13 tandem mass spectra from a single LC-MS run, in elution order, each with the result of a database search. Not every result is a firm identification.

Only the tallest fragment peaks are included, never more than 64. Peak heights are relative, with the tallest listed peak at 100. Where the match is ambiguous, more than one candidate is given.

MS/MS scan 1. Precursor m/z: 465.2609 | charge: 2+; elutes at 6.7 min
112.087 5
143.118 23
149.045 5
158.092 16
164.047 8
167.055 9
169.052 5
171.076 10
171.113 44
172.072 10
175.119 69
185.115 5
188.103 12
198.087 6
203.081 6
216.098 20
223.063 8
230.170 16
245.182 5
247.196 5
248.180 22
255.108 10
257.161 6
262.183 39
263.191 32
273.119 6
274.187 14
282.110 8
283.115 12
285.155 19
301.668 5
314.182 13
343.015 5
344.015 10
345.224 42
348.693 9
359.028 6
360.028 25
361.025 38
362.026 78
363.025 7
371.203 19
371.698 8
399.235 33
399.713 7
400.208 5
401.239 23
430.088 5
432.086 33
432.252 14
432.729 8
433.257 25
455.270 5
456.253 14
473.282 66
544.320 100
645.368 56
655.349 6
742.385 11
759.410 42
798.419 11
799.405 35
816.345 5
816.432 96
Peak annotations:
mz,ion
112.087,immonium R-NH3
143.118,a2
158.092,y1-NH3
171.113,b2
172.072,GN internal
175.119,y1
188.103,NT-CO internal
198.087,NT-H2O internal
216.098,NT internal
255.108,GNT-H2O internal
257.161,a3
273.119,GNT internal
274.187,y2
285.155,b3
314.182,y6-H2O^2
345.224,y3
371.203,y7-H2O^2
371.698,y7-NH3^2
399.713,y8-H2O^2
400.208,y8-NH3^2
455.270,y4-H2O
456.253,prec-H2O^2
473.282,y4
544.320,y5
645.368,y6
742.385,y7-NH3
759.410,y7
798.419,y8-H2O
799.405,y8-NH3
816.432,y8
Sequences that fit:
1) LGNTAQAVR	high, 99%
Backbone bonds with an ion: 8 of 8
Precursor neutral mass: 928.507 Da

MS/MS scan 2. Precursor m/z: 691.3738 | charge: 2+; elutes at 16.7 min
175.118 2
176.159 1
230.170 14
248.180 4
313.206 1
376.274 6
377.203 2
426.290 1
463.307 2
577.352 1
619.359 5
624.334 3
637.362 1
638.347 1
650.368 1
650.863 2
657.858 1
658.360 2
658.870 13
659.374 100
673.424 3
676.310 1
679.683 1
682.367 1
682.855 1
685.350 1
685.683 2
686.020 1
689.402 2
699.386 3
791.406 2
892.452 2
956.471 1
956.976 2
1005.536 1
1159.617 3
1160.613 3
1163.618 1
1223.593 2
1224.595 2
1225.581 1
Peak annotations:
mz,ion
230.170,tag ion
376.274,y1
377.203,b1
426.290,b2-CH4SO
619.359,y3
659.374,prec-CH4SO^2
682.367,prec-H2O^2
682.855,prec-NH3^2
699.386,b5-CH4SO
791.406,y5
892.452,y6
1005.536,y7
Sequences that fit:
1) [TMT6plex]-M[Oxidation]LTGDNEK[TMT6plex]	fairly high, 85%
2) something unlisted	very low, 15%
Backbone bonds with an ion: 5 of 7
Source protein: Copper-translocating P-type ATPase (DQK91_18385, A0A6M4XHI9)
Precursor neutral mass: 1380.733 Da

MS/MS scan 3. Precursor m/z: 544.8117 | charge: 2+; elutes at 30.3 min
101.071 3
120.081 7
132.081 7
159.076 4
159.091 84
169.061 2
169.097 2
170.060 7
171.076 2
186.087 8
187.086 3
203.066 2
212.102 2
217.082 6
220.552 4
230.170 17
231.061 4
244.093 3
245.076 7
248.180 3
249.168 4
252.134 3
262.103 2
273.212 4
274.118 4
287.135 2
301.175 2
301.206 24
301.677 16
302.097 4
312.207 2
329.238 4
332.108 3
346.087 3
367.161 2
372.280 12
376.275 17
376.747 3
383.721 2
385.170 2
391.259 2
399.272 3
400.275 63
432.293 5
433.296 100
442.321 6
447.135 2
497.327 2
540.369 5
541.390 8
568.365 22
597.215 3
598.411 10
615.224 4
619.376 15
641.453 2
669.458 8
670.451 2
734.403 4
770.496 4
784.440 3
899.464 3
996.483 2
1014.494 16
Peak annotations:
mz,ion
101.071,immonium Q
230.170,tag ion
244.093,y2-H2O
245.076,y2-NH3
262.103,y2
302.097,y3-NH3
329.238,b1
442.321,b2
541.390,b3
598.411,b4
770.496,b6
Sequences that fit:
1) [TMT6plex]-VLVGATGQD	fairly high, 90%
Backbone bonds with an ion: 6 of 8
Source protein: Iron-sulfur cluster carrier protein (DQK91_17290, A0A6P1ZEL3)
Precursor neutral mass: 1087.609 Da

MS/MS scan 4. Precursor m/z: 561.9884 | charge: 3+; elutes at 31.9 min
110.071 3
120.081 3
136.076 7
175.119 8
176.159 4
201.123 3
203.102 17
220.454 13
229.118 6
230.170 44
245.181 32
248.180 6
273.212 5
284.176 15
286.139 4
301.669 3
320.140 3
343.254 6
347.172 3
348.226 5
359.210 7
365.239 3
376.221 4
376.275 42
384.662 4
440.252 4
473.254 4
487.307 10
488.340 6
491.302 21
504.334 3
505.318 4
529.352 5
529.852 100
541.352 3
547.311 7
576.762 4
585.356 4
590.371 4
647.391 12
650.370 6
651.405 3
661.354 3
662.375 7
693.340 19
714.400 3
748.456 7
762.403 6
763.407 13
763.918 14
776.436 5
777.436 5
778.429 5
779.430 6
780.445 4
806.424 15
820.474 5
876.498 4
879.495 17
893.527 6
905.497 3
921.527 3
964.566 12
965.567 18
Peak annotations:
mz,ion
136.076,immonium Y
230.170,tag ion
286.139,VEG internal
376.275,y1
473.254,b2
491.302,y2
590.371,y3
647.391,y4
693.340,b4
776.436,y5
777.436,y5 13C
778.429,a5
779.430,a5 13C
806.424,b5
905.497,b6
Sequences that fit:
1) [TMT6plex]-DQYGIVEGVDK[TMT6plex] as its M+3 isotope	fairly high, 90%
Backbone bonds with an ion: 8 of 10
Source protein: NADH-quinone oxidoreductase subunit B (nuoB, A0A6P1ZN19)
Precursor neutral mass: 1682.943 Da (M+3 peak)

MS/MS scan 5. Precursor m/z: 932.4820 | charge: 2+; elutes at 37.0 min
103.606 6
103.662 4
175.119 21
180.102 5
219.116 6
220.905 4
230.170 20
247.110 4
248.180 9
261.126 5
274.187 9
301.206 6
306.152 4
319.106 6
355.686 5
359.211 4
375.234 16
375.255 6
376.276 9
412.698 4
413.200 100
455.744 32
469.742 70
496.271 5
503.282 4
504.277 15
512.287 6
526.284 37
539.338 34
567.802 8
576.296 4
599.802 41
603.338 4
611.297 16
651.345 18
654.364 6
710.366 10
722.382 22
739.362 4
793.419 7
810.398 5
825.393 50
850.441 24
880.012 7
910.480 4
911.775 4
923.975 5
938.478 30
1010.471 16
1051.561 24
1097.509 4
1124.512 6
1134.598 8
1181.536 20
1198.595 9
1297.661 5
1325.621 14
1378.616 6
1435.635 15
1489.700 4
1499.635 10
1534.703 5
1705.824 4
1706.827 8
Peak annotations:
mz,ion
230.170,tag ion
301.206,b1
376.276,y1
539.338,y2
576.296,b3
654.364,y3
739.362,b4
810.398,b5
1097.509,b8
1325.621,b10
1489.700,y10-NH3
Sequences that fit:
1) [TMT6plex]-AGW[Dioxidation]YASAEIDYK[TMT6plex]	low, 40%
2) something unlisted	low, 60%
Precursor neutral mass: 1862.949 Da

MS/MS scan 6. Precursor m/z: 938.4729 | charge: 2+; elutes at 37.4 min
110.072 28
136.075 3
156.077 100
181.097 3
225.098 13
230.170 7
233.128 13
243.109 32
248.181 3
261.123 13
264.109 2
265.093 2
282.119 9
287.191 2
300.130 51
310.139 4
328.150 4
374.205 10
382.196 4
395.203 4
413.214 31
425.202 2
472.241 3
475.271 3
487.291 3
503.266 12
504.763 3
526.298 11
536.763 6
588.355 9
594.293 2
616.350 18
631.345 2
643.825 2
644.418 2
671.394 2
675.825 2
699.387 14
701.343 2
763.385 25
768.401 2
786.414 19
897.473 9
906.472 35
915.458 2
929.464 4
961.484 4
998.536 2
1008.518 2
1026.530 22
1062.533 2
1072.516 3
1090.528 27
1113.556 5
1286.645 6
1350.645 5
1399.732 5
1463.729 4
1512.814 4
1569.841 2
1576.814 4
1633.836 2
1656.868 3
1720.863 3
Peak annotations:
mz,ion
110.072,immonium H
136.075,immonium Y
156.077,y1
225.098,y2-H2O
230.170,tag ion
233.128,PY-CO internal
243.109,y2
261.123,PY internal
282.119,y3-H2O
287.191,b1
300.130,y3
310.139,PTE-H2O internal
328.150,PTE internal
374.205,PYL internal
395.203,y4-H2O
413.214,y4
425.202,PTEP internal
475.271,a3
487.291,PYLL internal
503.266,b3
526.298,y5
588.355,a4
616.350,b4
631.345,PYLLGS internal
699.387,b5-CH4SO
763.385,b5
768.401,y7-H2O
786.414,y7
906.472,prec-CH4SO^2
915.458,y8
929.464,prec-H2O^2
961.484,b7
1026.530,b8-CH4SO
1062.533,a8
1072.516,b8-H2O
1090.528,b8
1113.556,y10
1286.645,b10-CH4SO
1350.645,b10
1399.732,b11-CH4SO
1463.729,b11
1512.814,b12-CH4SO
1569.841,b13-CH4SO
1576.814,b12
1633.836,b13
1656.868,b14-CH4SO
1720.863,b14
Sequences that fit:
1) [TMT6plex]-GSEIM[Oxidation]PTEPYLLGSH	high, 99%
Backbone bonds with an ion: 11 of 14
Source protein: Adenylyl-sulfate reductase subunit alpha (DQK91_00230, A0A6P1ZPA3)
Precursor neutral mass: 1874.931 Da

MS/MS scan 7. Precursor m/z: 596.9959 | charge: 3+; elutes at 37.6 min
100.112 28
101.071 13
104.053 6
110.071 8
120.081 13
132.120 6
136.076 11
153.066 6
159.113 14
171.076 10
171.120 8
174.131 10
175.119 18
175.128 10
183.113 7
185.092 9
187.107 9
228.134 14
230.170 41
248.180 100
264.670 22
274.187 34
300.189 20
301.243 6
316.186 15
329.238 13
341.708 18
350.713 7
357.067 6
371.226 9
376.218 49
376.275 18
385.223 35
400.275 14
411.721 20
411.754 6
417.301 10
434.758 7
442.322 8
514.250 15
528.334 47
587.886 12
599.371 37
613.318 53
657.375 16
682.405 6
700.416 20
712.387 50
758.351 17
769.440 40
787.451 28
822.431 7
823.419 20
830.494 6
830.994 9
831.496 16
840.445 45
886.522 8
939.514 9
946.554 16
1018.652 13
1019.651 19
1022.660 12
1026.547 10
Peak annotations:
mz,ion
175.119,y1
230.170,tag ion
301.243,a1
329.238,b1
400.275,b2
528.334,b4
599.371,b5
682.405,b6-H2O
700.416,b6
886.522,b8
Sequences that fit:
1) [TMT6plex]-VAGAATVSVWGTGQ[Deamidated]PR as its M+2 isotope	medium, 70%
2) something unlisted	very low, 30%
Precursor neutral mass: 1787.966 Da (M+2 peak)

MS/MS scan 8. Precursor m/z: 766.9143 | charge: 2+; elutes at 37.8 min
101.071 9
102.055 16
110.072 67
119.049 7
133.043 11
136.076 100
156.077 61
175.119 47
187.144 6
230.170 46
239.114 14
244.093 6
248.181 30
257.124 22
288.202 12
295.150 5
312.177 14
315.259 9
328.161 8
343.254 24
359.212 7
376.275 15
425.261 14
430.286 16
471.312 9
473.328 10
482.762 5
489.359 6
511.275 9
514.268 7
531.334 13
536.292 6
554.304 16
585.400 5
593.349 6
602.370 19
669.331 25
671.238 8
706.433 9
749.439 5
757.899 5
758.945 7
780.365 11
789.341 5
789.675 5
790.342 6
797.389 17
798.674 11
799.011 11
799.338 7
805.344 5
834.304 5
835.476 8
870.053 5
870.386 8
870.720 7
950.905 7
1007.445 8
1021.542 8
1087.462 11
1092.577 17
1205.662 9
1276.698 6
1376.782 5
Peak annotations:
mz,ion
102.055,immonium E
110.072,immonium H
136.076,immonium Y
156.077,y1
230.170,tag ion
239.114,y2-H2O
257.124,y2
328.161,y3
430.286,b2
593.349,b3
706.433,b4
757.899,prec-H2O^2
835.476,b5
1021.542,b7
1092.577,b8
1205.662,b9
1276.698,b10
Sequences that fit:
1) [TMT6plex]-SLYLEEGALATH	high, 98%
Backbone bonds with an ion: 9 of 11
Source protein: 3-methyl-2-oxobutanoate dehydrogenase subunit VorB (vorB, A0A6P1ZL90)
Precursor neutral mass: 1531.814 Da

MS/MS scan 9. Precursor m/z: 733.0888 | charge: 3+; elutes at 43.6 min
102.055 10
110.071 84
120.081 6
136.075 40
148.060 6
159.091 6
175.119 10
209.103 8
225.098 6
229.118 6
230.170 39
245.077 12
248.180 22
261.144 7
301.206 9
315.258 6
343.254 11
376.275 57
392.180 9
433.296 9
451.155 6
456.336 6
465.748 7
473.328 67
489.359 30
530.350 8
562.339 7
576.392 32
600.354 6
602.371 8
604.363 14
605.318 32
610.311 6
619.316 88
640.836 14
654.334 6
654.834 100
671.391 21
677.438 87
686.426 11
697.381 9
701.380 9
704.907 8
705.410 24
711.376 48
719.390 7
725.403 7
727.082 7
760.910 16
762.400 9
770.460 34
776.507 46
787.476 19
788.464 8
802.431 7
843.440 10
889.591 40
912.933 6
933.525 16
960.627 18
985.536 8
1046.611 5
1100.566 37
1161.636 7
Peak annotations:
mz,ion
102.055,immonium E
110.071,immonium H
209.103,HA internal
230.170,tag ion
245.077,ED internal
315.258,a1
343.254,b1
376.275,y1
451.155,S[Dehydrated]EDH internal
456.336,b2
489.359,y2
576.392,y3
610.311,b9-H2O^2
619.316,b9^2
654.834,b10^2
677.438,y4
686.426,b4
697.381,y11-NH3^2
711.376,b11^2
727.082,prec-H2O^3
760.910,b12^2
776.507,y5
787.476,b5
802.431,b13-H2O^2
889.591,y6
960.627,y7
985.536,b7
1100.566,b8
Sequences that fit:
1) [TMT6plex]-LLTETS[Dehydrated]EDHALVTSLK[TMT6plex]	low, 55%
2) [TMT6plex]-LLTETSED[Dehydrated]HALVTSLK[TMT6plex]	very low, 20%
3) [TMT6plex]-LLTETSE[Dehydrated]DHALVTSLK[TMT6plex]	very low, 15%
The site of the modification is ambiguous.
Source protein: Pyruvate:ferredoxin oxidoreductase (nifJ, A0ABX6NC80)
Precursor neutral mass: 2196.245 Da

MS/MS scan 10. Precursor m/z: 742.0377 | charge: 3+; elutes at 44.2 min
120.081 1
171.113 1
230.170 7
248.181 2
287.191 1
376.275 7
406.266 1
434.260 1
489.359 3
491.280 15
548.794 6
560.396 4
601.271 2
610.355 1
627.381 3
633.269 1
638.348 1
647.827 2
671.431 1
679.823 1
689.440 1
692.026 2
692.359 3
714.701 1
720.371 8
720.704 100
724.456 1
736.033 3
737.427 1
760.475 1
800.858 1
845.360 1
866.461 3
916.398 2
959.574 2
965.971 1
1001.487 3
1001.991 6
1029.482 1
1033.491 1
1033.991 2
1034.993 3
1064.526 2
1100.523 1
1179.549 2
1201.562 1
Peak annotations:
mz,ion
120.081,immonium F
230.170,tag ion
287.191,b1
376.275,y1
406.266,a2
434.260,b2
489.359,y2
491.280,b3
548.794,y9^2
560.396,y3
610.355,a4
638.348,b4
647.827,y11-CH4SO^2
671.431,y4-H2O
679.823,y11^2
689.440,y4
720.704,prec-CH4SO^3
736.033,prec-H2O^3
760.475,y5
866.461,b6
959.574,y8
1064.526,b8-CH4SO
Sequences that fit:
1) [TMT6plex]-GFGFVEM[Oxidation]DDAGAAEAIK[TMT6plex], carrying a sodium ion in place of a proton (+21.982 Da) at an undetermined site	fairly high, 90%
Source protein: RNA-binding protein (DQK91_13565, A0A6P1ZFQ6)
Precursor neutral mass: 2223.091 Da

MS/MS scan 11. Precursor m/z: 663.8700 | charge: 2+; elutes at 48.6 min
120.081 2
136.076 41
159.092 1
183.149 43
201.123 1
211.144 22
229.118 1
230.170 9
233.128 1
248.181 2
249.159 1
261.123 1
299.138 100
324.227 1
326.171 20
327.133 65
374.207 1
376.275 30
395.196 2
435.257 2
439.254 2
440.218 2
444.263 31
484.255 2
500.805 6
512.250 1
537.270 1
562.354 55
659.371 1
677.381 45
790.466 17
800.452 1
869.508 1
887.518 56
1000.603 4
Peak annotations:
mz,ion
136.076,immonium Y
159.092,immonium W
183.149,LP-CO internal
201.123,LD-CO internal
211.144,LP internal
229.118,LD internal
230.170,tag ion
299.138,a2
324.227,LPL internal
326.171,PLD internal
327.133,b2
374.207,YLP internal
376.275,y1
435.257,y5-H2O^2
439.254,LPLD internal
440.218,b3
444.263,y5^2
500.805,y6^2
512.250,PLDW internal
537.270,b4
562.354,y2
659.371,y3-H2O
677.381,y3
790.466,y4
869.508,y5-H2O
887.518,y5
1000.603,y6
Sequences that fit:
1) YYLPLDWK[TMT6plex]	high, 99%
Backbone bonds with an ion: 6 of 7
Source protein: Amino acid ABC transporter substrate-binding protein (DQK91_12575, A0A6P1ZHA6)
Precursor neutral mass: 1325.725 Da

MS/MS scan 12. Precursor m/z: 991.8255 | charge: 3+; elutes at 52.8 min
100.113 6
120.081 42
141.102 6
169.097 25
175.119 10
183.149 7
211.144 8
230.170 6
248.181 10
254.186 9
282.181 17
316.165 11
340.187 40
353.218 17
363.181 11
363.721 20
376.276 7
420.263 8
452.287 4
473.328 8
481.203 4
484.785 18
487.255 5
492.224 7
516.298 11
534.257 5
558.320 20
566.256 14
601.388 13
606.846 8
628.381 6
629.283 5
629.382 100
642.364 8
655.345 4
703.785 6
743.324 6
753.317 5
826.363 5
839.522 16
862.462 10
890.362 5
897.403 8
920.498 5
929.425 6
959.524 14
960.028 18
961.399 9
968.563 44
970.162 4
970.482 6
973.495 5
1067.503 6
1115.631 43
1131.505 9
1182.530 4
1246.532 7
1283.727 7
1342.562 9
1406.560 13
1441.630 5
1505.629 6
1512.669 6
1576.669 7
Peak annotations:
mz,ion
120.081,immonium F
141.102,PA-CO internal
169.097,PA internal
175.119,y1
183.149,IP-CO internal
211.144,IP internal
230.170,tag ion
282.181,PAI internal
316.165,FPA internal
340.187,PIE internal
353.218,PAIA internal
363.181,y3
452.287,PAIAV internal
481.203,y8^2
487.255,PIEF internal
492.224,y4
516.298,b4
534.257,y10-CH4SO^2
566.256,y10^2
601.388,a5
629.283,y5
629.382,b5
655.345,PIEFPA internal
703.785,y12^2
743.324,y6
753.317,y13^2
826.363,y7-CH4SO
839.522,b7
890.362,y7
897.403,y8-CH4SO
929.425,y17^2
961.399,y8
968.563,b8
970.162,prec-CH4SO^3
1067.503,y10-CH4SO
1115.631,b9
1131.505,y10
1182.530,y11-CH4SO
1246.532,y11
1283.727,b11
1342.562,y12-CH4SO
1406.560,y12
1441.630,y13-CH4SO
1505.629,y13
1512.669,y14-CH4SO
1576.669,y14
Sequences that fit:
1) [TMT6plex]-TAGGIPIEFPAIAVC[Carbamidomethyl]DGLAM[Oxidation]NHEGMR as its M+1 isotope	high, 99%
Backbone bonds with an ion: 18 of 25
Source protein: Dihydroxy-acid dehydratase (ilvD, A0A6P1ZKK4)
Precursor neutral mass: 2972.455 Da (M+1 peak)

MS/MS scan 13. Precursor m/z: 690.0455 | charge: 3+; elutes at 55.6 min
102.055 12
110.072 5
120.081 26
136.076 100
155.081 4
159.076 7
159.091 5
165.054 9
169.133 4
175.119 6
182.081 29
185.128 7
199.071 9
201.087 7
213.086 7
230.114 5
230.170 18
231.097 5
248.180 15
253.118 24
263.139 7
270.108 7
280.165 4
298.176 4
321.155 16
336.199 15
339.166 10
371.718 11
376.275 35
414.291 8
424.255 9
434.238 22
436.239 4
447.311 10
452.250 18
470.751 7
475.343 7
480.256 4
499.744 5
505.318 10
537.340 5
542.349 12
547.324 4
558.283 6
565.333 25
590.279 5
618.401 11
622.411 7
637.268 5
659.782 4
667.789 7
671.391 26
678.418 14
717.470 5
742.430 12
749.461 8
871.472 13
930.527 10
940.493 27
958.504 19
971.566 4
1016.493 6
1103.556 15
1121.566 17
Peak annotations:
mz,ion
102.055,immonium E
136.076,immonium Y
230.170,tag ion
280.165,PLS-H2O internal
298.176,PLS internal
376.275,y1
505.318,y2
590.279,b3
618.401,y3
717.470,y4
1016.493,b7
Sequences that fit:
1) [TMT6plex]-NDMPLSEVYAVIEK[TMT6plex] as its M+2 isotope	medium, 70%
2) something unlisted	very low, 30%
Precursor neutral mass: 2067.115 Da (M+2 peak)

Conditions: Biological source: Oceanidesulfovibrio marinus. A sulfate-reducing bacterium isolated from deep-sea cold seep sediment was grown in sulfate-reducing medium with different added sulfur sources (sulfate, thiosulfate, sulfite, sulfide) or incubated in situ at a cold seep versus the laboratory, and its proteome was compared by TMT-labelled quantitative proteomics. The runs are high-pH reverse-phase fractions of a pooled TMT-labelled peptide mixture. Sample details: run type: fraction series; strain: CS1; material: cells. Proteins were proteolysed with trypsin. How were the spectra acquired? On Q Exactive Plus, using HCD.